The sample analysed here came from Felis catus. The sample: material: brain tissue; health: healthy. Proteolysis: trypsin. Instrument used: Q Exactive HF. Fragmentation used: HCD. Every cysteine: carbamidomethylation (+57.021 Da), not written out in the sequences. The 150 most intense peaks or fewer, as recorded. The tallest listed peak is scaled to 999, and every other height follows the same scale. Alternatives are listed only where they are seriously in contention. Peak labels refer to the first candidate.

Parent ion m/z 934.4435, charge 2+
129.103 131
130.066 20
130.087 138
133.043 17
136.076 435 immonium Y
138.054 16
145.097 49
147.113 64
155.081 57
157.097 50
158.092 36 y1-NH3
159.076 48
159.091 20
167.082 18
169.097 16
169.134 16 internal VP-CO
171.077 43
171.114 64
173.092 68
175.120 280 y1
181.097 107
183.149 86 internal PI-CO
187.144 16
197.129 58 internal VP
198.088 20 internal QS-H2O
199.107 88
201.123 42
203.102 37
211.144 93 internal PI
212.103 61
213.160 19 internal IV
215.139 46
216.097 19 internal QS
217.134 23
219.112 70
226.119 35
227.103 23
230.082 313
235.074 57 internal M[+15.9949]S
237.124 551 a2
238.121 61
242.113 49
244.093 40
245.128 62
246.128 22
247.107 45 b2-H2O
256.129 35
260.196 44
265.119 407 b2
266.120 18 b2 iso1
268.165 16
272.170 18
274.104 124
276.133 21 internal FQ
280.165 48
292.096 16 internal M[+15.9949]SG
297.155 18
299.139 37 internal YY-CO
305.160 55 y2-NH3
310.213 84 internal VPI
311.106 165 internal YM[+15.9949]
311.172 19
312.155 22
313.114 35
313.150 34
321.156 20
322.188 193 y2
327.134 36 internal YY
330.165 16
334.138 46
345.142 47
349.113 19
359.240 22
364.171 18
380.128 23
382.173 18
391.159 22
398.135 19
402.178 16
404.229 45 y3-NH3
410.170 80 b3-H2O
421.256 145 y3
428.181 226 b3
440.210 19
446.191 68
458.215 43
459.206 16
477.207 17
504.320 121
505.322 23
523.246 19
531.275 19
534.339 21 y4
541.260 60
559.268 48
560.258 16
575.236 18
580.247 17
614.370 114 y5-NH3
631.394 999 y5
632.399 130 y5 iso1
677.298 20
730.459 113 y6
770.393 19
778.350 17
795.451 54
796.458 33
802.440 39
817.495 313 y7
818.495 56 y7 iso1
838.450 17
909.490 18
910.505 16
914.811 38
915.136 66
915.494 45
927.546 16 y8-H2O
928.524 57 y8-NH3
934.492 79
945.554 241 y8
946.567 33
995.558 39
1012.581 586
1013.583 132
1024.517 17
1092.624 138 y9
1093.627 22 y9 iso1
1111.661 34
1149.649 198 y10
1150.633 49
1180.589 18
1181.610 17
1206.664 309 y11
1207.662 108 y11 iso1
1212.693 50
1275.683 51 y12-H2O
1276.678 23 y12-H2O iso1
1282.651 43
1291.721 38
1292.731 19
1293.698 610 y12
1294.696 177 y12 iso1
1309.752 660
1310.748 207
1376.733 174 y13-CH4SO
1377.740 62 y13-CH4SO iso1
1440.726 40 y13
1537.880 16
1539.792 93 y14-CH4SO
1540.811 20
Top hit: TYYM[+15.9949]SGGFQSVPIVFR [confident]
Calculated monoisotopic mass: 1866.8975 Da | Intensity explained: 57% | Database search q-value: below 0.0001 | Measured neutral mass: 1866.872 Da
Likely co-fragmented peptide: TASADLPTVPLGSAVEAIR, 2+, precursor 934.51. Ions: b2 at 173.092, y3 at 359.240, b5 at 446.191, y8 at 802.440, y10 at 1012.581, y12 at 1212.693, y13 at 1309.752